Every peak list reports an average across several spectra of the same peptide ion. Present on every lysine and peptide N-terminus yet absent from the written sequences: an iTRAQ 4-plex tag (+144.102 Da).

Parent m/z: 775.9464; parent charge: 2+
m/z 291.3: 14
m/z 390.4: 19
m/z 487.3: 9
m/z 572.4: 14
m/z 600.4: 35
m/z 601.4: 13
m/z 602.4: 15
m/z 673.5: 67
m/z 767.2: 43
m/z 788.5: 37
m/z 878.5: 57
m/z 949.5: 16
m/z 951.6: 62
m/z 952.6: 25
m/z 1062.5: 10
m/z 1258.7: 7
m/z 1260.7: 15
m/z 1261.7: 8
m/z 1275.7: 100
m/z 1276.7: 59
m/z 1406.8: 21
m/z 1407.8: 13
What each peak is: y1 at 291.3 | y2 at 390.4 | b3 at 487.3 | a4 at 572.4 | b4 at 600.4 | b4 M+1 at 601.4 | y4 at 602.4 | y5 at 673.5 | prec-H2O^2 at 767.2 | y6 at 788.5 | b6 at 878.5 | b7 at 949.5 | y7 at 951.6 | y7 M+1 at 952.6 | b8 at 1062.5 | y10-NH3 at 1258.7 | b10 at 1260.7 | b10 M+1 at 1261.7 | y10 at 1275.7 | y10 M+1 at 1276.7
Sequence: MPNIYN[+0.9840]ALVVK
Match confidence: 99%
Not ruled out: -
Explained intensity: 95%
Protein: ATP synthase subunit beta, chloroplastic (atpB, P19366)
Protein positions: 40-50
Order not fixed by the main ion series: P2-N3

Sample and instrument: The specimen is from Arabidopsis thaliana. Fragmented by CID. Fragment masses are of low resolution, good to about 0.5 m/z.